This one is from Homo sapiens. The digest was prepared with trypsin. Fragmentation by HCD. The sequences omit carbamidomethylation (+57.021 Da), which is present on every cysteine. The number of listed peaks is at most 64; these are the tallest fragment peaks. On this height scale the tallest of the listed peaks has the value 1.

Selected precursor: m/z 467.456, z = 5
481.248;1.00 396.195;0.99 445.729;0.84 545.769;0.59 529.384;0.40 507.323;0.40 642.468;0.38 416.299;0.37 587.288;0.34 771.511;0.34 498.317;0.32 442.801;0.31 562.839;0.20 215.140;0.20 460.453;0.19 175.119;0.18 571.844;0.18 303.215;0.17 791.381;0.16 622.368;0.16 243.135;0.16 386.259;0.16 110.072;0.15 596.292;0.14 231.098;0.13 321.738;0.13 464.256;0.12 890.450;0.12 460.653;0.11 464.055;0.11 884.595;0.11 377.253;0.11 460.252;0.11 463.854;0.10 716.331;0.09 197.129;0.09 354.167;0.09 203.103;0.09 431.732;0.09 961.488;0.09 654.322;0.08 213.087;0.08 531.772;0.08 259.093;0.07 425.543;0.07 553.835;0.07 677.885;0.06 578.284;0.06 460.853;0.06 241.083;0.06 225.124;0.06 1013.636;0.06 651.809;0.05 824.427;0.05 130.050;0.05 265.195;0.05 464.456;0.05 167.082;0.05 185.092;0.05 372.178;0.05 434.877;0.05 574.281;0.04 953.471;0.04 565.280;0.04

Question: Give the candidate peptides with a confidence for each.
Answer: {"HGERPVDVAETEELELLLKR": "99%"}

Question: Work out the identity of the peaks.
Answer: 481.25 b9^2; 396.20 b7^2; 445.73 b8^2; 545.77 b10^2; 529.38 y4; 507.32 y8^2; 642.47 y5; 416.30 y3; 587.29 b11-H2O^2; 771.51 y6; 498.32 y8-H2O^2; 442.80 y7^2; 562.84 y9-H2O^2; 215.14 internal EL-CO; 175.12 y1; 571.84 y9^2; 303.22 y2; 791.38 b7; 622.37 y10^2; 243.14 internal EL; 386.26 y6^2; 110.07 immonium H; 596.29 b11^2; 231.10 internal ET; 321.74 y5^2; 464.26 precursor-NH3^5 M+1; 890.45 b8; 464.06 precursor-NH3^5; 884.60 y7; 377.25 y6-H2O^2; 463.85 precursor-H2O^5; 716.33 b13-H2O^2; 197.13 internal PV; 354.17 internal EEL-H2O; 203.10 internal ET-CO; 961.49 b9; 213.09 internal ET-H2O; 259.09 internal EE; 677.89 y11-H2O^2; 241.08 internal EE-H2O; 225.12 internal EL-H2O; 1013.64 y8; 651.81 b12-H2O^2; 265.20 y4^2; 464.46 precursor-NH3^5 M+2; 372.18 internal EEL

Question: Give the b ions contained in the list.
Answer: b7, b8, b9, b10 and b11.

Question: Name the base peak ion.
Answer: m/z: 481.248 | Ion: b9^2 | Description: the first 9 residues (HGERPVDVA), charge 2+